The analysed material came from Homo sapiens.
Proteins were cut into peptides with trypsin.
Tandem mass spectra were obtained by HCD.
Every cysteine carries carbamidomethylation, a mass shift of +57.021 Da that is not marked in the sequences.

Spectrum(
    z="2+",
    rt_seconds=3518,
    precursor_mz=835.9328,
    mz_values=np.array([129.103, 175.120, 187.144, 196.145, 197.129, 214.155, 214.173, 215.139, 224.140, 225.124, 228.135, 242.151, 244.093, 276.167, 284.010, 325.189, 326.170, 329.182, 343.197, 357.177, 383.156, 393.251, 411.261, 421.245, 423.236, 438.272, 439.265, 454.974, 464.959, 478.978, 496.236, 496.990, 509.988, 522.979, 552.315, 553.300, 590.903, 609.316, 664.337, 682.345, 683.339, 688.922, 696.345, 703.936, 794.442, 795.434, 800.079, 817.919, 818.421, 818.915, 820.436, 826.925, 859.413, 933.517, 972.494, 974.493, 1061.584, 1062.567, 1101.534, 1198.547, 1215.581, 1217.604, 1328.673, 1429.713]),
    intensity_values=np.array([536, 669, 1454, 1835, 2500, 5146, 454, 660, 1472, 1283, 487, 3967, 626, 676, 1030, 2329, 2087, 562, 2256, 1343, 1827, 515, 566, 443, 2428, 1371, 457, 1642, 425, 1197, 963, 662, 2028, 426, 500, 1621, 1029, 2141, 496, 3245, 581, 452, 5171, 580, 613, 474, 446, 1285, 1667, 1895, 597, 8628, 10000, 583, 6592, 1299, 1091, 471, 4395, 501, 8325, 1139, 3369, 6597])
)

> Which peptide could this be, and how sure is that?
QLTLNEIYSWFTR 99%

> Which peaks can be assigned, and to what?
175.120 y1+, 187.144 LT-CO internal, 197.129 LT-H2O internal, 214.155 a2+, 215.139 LT internal, 224.140 b2-H2O+, 225.124 b2-NH3+, 228.135 LN internal, 242.151 b2+, 244.093 NE internal, 276.167 y2+, 325.189 b3-H2O+, 326.170 b3-NH3+, 329.182 TLN internal, 343.197 b3+, 357.177 LNE internal, 423.236 y3+, 438.272 b4-H2O+, 552.315 b5-H2O+, 553.300 b5-NH3+, 609.316 y4+, 682.345 b6-NH3+, 696.345 y5+, 794.442 b7-H2O+, 795.434 b7-NH3+, 826.925 prec-H2O++, 859.413 y6+, 972.494 y7+, 1101.534 y8+, 1198.547 y9-NH3+, 1215.581 y9+, 1328.673 y10+, 1429.713 y11+

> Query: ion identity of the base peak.
The signal at m/z 859.413 corresponds to y6+, namely the last 6 residues (YSWFTR), charge 1+.

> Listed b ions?
b2 and b3.

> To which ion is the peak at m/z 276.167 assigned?
The peak at m/z 276.167 belongs to y2+, i.e. the last 2 residues (TR), charge 1+.